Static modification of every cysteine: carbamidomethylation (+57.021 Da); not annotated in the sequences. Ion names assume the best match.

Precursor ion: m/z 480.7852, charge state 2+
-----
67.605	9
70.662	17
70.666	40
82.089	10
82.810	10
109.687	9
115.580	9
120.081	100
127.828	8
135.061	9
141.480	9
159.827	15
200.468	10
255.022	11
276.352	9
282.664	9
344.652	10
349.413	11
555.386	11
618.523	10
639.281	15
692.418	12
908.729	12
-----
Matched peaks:
- 692.418: b_7
Putative IDs:
1. AVITLHGHL: 40%

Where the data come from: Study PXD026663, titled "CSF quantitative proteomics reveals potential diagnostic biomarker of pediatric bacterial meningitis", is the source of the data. The sample derives from Homo sapiens. Experimental condition: material: cerebrospinal fluid. The peptides result from digestion with trypsin. The instrument was Q Exactive. These are deconvoluted peaks, so an ion of higher charge, the precursor included, can appear at its 1+ m/z.